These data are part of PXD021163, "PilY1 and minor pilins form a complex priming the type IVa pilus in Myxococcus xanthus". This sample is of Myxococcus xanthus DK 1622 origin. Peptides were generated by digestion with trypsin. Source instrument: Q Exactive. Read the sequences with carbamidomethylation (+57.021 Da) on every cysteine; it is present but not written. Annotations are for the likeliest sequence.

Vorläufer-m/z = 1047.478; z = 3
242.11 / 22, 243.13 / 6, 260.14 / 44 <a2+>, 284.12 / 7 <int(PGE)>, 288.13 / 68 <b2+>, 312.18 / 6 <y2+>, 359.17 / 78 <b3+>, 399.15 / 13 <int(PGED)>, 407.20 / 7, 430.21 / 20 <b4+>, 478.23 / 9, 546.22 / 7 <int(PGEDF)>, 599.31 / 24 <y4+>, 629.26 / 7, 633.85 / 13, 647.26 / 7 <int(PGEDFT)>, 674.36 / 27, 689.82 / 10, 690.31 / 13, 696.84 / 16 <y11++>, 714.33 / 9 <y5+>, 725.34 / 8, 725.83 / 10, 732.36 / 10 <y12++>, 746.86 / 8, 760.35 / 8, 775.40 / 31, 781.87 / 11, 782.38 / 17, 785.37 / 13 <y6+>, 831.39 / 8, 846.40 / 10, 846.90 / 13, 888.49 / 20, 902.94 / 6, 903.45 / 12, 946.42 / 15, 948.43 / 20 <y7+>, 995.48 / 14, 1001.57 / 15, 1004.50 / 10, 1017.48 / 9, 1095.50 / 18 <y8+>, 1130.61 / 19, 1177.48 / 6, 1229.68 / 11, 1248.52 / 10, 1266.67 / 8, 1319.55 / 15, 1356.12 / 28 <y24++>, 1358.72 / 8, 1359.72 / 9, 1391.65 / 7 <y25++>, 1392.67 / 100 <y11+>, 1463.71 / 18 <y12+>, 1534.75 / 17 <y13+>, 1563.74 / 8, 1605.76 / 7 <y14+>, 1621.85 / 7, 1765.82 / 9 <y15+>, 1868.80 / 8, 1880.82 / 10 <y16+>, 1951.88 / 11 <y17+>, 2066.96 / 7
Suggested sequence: TWAAPGEDFTLADCAAAPSLFYADWTHR (high)
Mods: only the fixed ones
Formula: C143H198N36O43S
Bond coverage: 16 of 27
Protein match: Glutathione S-transferase family protein (MXAN_4035, Q1D559)
Protein positions: 150-177
Taxon: Myxococcus xanthus
Observed mass: 3139.412 Da
Order not fixed by the main ion series: T1-W2, P5-L11, P18-L20, W25-T26, H27-R28